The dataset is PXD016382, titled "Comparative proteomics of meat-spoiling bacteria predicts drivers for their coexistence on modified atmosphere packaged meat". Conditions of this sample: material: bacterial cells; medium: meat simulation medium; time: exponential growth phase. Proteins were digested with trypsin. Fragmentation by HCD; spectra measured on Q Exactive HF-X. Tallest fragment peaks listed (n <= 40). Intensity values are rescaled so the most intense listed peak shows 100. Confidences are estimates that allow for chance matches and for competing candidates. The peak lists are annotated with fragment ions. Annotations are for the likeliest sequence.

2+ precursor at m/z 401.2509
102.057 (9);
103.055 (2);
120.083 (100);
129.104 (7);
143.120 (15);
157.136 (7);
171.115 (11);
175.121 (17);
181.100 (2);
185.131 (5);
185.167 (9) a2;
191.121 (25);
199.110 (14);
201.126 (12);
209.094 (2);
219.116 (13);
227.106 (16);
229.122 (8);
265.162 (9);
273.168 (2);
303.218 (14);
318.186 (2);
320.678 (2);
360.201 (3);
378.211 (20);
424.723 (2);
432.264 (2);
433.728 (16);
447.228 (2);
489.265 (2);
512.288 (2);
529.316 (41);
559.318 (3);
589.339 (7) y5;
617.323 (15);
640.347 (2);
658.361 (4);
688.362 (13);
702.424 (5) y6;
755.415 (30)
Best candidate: VLNTNLK, more likely than not, 70%; alternatively VAENKLK, less likely, 15%
Another sequence also explains some of the peaks.
Measured neutral mass: 800.487 Da